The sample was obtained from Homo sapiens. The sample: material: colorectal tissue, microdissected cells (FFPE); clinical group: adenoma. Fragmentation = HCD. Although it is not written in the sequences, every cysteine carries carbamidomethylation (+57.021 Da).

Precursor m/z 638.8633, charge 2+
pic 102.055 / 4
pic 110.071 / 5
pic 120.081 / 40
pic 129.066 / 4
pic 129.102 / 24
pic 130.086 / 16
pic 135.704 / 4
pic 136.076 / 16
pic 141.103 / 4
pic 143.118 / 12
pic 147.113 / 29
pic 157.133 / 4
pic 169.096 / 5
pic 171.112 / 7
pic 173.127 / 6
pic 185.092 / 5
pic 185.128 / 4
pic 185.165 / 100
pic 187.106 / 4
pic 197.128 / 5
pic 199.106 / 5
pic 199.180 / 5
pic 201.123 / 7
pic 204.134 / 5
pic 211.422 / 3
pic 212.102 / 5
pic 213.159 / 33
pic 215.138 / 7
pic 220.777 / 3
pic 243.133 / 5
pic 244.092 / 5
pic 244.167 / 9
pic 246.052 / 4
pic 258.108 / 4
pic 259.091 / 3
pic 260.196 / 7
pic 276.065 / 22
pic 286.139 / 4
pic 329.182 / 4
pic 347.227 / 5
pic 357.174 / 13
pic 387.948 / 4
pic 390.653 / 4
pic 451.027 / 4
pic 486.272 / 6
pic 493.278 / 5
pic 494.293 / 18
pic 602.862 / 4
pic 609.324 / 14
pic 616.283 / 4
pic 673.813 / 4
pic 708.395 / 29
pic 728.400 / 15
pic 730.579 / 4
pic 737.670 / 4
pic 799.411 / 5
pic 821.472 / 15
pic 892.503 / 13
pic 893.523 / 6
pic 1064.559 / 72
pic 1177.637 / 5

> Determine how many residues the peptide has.
A total of 12 residues.

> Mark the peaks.
185.165 = a2, 1064.559 = y10, 120.081 = immonium F, 213.159 = b2, 708.395 = y6, 147.113 = y1, 129.102 = y1-18, 494.293 = y4, 130.086 = y1-17, 821.472 = y7, 609.324 = y5, 892.503 = y8, 357.174 = internal-LGDA, 143.118 = internal-LG-28, 201.123 = internal-SL, 171.112 = internal-LG, 260.196 = y2, 173.127 = internal-SL-28, 1177.637 = y11, 347.227 = y3, 244.092 = internal-GDA, 157.133 = internal-AL-28, 286.139 = internal-LGD, 185.128 = internal-AL

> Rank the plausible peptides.
VLGDALVDFSLK (confidence 0.99)

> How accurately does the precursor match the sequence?
theoretical_mz=638.8610; error=+3.6 ppm.

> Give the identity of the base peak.
The peak at m/z 185.165 comes from a2, that is, the first 2 residues (VL), charge 1+, minus CO.

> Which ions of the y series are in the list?
y1, y2, y3, y4, y5, y6, y7, y8, y10 and y11.

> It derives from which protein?
Plasma protease C1 inhibitor (SERPING1, P05155), residues 141 to 152.